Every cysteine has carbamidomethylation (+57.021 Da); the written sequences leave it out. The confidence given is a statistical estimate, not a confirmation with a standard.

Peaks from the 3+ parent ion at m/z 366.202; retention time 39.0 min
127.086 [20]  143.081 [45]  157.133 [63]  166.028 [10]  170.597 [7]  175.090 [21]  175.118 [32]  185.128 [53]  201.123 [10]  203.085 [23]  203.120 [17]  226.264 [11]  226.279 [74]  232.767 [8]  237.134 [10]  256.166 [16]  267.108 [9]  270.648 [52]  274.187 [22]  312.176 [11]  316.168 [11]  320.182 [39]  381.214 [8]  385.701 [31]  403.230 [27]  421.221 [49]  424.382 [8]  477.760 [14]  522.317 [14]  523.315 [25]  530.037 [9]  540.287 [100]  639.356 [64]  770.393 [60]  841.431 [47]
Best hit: AALAMVHEVR - almost certain
PTMs: none; Molecular formula: C47H81N15O13S; Monoisotopic mass: 1095.5859 Da; Share of listed intensity explained: 77%; Bond coverage: 8 of 9; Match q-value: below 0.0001; Order not shown by the fragments: none
Peak labels: 175.12 y1; 274.19 y2; 403.23 y3; 540.29 y4; 270.65 y4++; 639.36 y5; 320.18 y5++; 770.39 y6; 385.70 y6++; 841.43 y7; 421.22 y7++; 477.76 y8++; 143.08 b2; 256.17 b3; 157.13 int(AL-CO); 175.09 int(AM-CO); 185.13 int(AL); 203.09 int(AM); 237.13 int(VH); 267.11 int(HE); 316.17 int(LAM)

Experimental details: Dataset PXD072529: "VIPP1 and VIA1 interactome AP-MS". The study's record names Synechocystis sp. PCC 6803 and Chlamydomonas reinhardtii. Digitonin lysis, anti-VIPP1 (Protein A Dynabeads) or anti-FLAG M2 immunoprecipitation, SDS-PAGE, in-gel reduction, alkylation and trypsin digestion; nano-LC C18 with Orbitrap Exploris 480 FAIMS DDA or Orbitrap Astral DIA. The sample: extract: co-immunoprecipitation eluate, in-gel trypsin digest. Protease for the digest: trypsin. Fragmentation method: HCD.